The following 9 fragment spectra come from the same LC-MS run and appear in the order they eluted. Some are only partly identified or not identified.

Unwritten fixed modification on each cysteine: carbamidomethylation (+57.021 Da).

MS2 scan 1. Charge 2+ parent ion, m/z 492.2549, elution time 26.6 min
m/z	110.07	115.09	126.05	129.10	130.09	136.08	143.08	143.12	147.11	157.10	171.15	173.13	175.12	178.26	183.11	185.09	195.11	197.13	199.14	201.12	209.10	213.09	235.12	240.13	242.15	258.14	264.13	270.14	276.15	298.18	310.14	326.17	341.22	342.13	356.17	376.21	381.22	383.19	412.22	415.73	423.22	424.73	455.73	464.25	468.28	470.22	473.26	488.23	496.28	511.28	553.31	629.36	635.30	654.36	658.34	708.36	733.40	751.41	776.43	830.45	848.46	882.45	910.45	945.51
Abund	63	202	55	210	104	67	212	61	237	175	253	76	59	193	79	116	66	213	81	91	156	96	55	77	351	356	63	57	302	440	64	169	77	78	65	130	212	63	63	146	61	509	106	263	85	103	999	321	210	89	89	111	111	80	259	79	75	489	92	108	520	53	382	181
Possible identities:
1. SPPLSPEEK [90%]
Error: -1.9 ppm
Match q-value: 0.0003
Fragment assignments:
y1-H2O: 129.10
y1-NH3: 130.09
y1: 147.11
a2: 157.10
b2: 185.09
y2-H2O: 258.14
b3-H2O: 264.13
y2: 276.15
b5-H2O: 464.25
b7: 708.36
Likely interfering peptide: AAVVTSPPPTTAPHK (3+), giving b2 143.08, b3 242.15, b4 341.22, y3 381.22, y5 553.31, y6 654.36, y7 751.41, y8 848.46, y9 945.51

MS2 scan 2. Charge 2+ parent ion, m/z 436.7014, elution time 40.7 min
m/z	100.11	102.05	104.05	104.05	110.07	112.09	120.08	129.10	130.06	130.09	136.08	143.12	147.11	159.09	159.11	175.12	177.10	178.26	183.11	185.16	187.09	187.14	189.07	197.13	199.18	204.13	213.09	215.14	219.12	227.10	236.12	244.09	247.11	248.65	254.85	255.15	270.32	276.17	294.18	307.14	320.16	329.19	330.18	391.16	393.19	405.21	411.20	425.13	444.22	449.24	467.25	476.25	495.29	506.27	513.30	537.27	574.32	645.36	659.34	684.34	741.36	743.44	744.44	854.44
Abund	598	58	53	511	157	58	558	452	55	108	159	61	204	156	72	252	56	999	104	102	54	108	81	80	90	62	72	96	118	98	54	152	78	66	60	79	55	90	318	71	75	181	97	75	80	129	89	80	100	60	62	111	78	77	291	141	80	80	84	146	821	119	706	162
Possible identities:
1. MGFNEFK [99%]
Error: -1.8 ppm
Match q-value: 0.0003
Fragment assignments:
imm E: 102.05
imm M: 104.05
imm F: 120.08
y1-H2O: 129.10
y1-NH3: 130.09
y1: 147.11
b2: 189.07
y2-H2O: 276.17
y2: 294.18
internal-FNE: 391.16
y3-H2O: 405.21
y4: 537.27
y5: 684.34
y6: 741.36

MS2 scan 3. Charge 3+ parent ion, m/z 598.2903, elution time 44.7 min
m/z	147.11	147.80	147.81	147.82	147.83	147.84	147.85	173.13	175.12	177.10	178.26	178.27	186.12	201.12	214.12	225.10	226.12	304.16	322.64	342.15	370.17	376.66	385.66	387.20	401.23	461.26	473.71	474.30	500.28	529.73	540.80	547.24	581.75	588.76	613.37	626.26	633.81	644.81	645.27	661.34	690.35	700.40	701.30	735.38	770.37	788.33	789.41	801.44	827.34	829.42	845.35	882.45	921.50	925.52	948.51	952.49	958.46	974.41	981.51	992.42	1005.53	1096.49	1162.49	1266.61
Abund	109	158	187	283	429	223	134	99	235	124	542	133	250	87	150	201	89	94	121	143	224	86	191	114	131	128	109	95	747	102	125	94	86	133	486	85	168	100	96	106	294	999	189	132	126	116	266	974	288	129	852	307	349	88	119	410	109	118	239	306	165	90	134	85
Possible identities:
1. MACPLQSGFPARTNSR [80%]
Fragment assignments:
y1: 175.12
y7^2+: 401.23
b6: 701.30
b7: 788.33
y7: 801.44
b8-H2O: 827.34
b8: 845.35
y8: 948.51
b9-H2O: 974.41
b9: 992.42
y9: 1005.53

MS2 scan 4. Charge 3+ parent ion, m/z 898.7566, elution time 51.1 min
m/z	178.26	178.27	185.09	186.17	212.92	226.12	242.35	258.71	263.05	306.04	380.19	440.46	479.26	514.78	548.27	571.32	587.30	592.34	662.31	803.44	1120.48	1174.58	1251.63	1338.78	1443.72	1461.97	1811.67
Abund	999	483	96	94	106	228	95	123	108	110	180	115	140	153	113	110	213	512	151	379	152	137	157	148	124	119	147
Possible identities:
1. LEHVLPNPQLLCCDNTQNDANTK [90%]
Error: -2.1 ppm
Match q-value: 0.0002
Fragment assignments:
b3: 380.19
b4: 479.26
b9^2+: 514.78
y5: 548.27
b10^2+: 571.32
b5: 592.34
y6: 662.31
b7: 803.44
y10: 1120.48

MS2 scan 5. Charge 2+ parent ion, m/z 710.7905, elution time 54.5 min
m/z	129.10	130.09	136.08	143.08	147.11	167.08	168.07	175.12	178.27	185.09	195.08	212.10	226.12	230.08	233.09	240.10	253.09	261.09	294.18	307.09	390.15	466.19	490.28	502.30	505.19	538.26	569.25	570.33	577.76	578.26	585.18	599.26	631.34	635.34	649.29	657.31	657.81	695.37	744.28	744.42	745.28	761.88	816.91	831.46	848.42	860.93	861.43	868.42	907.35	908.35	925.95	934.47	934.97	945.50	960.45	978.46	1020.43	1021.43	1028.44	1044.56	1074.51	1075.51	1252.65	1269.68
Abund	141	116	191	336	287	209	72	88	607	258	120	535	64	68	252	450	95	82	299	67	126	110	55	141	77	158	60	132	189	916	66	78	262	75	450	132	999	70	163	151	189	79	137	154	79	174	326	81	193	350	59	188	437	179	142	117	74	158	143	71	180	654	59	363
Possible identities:
1. NDYCCFAAFPR [90%]
Error: -2.5 ppm
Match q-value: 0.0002
Fragment assignments:
imm Y: 136.08
y1: 175.12
b2: 230.08
y4: 490.28
y7: 868.42
y8: 1028.44
Likely interfering peptide: EMFAQDHPQVNSLEEVVR (3+), giving b2 261.09, y4 502.30, y5 631.34, y6 744.42, y7 831.46, y8 945.50, y9 1044.56, y11 1269.68

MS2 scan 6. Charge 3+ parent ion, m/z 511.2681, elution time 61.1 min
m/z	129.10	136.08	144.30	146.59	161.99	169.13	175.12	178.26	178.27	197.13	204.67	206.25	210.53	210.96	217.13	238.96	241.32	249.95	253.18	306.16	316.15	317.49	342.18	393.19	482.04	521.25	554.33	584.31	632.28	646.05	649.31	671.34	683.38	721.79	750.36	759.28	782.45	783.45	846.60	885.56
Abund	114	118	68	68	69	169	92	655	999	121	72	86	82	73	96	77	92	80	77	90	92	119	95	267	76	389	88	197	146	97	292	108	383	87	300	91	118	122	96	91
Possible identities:
1. VPPFLEVTQQSMR [99%]
Error: -2.6 ppm
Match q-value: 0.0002
Fragment assignments:
a2: 169.13
y1: 175.12
b2: 197.13
y2: 306.16
y5-H2O^2+: 316.15
internal-PPF: 342.18
y3: 393.19
y4: 521.25
b5: 554.33
internal-PPFLE: 584.31
y5-NH3: 632.28
y5: 649.31
b6: 683.38
y6: 750.36
b7: 782.45

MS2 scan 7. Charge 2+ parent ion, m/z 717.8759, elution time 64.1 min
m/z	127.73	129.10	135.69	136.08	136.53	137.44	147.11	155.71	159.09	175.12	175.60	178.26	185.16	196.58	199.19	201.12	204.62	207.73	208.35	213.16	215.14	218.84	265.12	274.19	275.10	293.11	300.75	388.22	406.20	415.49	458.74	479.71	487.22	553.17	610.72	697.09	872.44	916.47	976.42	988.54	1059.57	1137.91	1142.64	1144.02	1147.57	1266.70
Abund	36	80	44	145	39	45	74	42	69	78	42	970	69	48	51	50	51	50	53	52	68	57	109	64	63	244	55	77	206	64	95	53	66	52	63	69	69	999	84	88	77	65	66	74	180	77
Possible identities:
1. EYLIPELSSEVR [90%]
Error: -2.1 ppm
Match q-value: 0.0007
Fragment assignments:
imm Y: 136.08
y1: 175.12
a2: 265.12
y2: 274.19
b2-H2O: 275.10
b2: 293.11
b3: 406.20
y8^2+: 458.74
y8: 916.47
y10: 1142.64

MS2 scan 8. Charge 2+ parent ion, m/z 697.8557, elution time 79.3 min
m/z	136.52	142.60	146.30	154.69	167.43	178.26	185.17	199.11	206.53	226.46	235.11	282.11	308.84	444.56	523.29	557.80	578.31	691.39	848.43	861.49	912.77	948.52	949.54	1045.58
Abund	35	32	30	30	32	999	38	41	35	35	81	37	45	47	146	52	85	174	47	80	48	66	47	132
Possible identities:
1. DFSPSGILGAFQR [90%]
Error: -1.6 ppm
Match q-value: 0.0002
Fragment assignments:
a2: 235.11
y10^2+: 523.29
y11-H2O^2+: 557.80
y5: 578.31
y6: 691.39
y8: 861.49
y9: 948.52
y10: 1045.58

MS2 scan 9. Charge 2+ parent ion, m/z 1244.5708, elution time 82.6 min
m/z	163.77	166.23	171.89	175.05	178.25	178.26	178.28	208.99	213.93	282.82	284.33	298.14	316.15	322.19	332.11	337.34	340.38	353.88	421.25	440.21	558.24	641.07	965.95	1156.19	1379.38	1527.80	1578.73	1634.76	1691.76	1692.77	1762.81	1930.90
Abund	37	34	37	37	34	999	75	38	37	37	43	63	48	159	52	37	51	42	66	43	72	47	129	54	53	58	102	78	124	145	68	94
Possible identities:
1. (+42.01)-ALSDEPAAGGPEEEAEEETLVFR [90%]
Error: -0.7 ppm
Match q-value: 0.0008
Fragment assignments:
internal-EPA: 298.14
internal-LSD: 316.15
y2: 322.19
internal-SDE: 332.11
y3: 421.25
b5: 558.24
y18^2+: 965.95
y14: 1634.76
y15: 1691.76
y15 13C: 1692.77
y16: 1762.81
y18: 1930.90

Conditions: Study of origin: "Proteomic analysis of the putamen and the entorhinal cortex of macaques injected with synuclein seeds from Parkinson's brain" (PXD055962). Sample details: organism: Papio (baboon). The digest was prepared with trypsin. Fragmentation by HCD; spectra measured on Orbitrap Fusion Lumos.